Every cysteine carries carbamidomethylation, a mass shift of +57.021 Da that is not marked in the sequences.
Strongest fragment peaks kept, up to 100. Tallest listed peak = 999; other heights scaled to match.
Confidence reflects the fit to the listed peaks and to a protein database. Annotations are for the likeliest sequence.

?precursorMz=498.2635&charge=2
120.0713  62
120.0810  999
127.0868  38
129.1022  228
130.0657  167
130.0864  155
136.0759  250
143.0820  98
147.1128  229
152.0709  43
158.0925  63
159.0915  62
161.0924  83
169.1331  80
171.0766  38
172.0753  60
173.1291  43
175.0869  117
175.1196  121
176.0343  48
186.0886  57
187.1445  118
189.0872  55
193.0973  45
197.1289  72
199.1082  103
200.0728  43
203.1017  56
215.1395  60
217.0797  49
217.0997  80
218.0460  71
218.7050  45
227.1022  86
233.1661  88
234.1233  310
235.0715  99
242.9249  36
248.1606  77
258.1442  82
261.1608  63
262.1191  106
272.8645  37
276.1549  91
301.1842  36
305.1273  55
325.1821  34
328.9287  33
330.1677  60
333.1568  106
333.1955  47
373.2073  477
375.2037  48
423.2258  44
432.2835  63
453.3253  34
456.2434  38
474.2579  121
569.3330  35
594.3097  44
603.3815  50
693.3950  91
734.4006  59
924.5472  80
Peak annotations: 147.1128: y1 +K, 276.1549: y2 +E, 373.2073: y3 +P, 474.2579: y4 +T, 734.4006: y6 +FL, 262.1191: b2 +NF, 129.1022: y1-H2O, 130.0864: y1-NH3, 258.1442: y2-H2O, 456.2434: y4-H2O, 569.3330: y5-H2O, 234.1233: a2, 187.1445: internal LT-CO, 197.1289: internal LT-H2O, 199.1082: internal TP, 215.1395: internal LT, 227.1022: internal PE, 233.1661: internal FL-CO, 261.1608: internal FL, 120.0810: imm F
Match: NFFLTPEK
Confidence: 0.99
Modifications: none; Chemical formula: C48H70N10O13; Theoretical neutral mass: 994.5124 Da; Error: +0.1 ppm; Share of listed intensity explained: 54%; Cleavages seen: 5 of 7; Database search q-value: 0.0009; Protein match: Penicillin-binding protein 1A (mrcA, B4F031); Organism: Proteus mirabilis; Precursor neutral mass: 994.512 Da; Residues the ladder does not order: N1-F2, F3-L4

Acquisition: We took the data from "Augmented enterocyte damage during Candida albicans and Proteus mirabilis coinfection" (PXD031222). Organisms in this study: Candida albicans and Proteus mirabilis HI4320. The study asks why coinfection of enterocytes with Candida albicans and Proteus mirabilis causes more host cell damage than either microbe alone. For proteomics, P. mirabilis was grown in plain cell culture medium (KBM) or in Candida-conditioned KBM (CCM) for 5 h. Bacterial pellets (proteome) and supernatants (secretome) were analysed to compare hemolysin HpmA abundance. Recorded for this sample: strain: HI4320; medium: KBM cell culture medium; treatment: none (unconditioned medium); time: 5 h. Proteins were subjected to digestion with trypsin. The spectra were recorded on Q Exactive HF.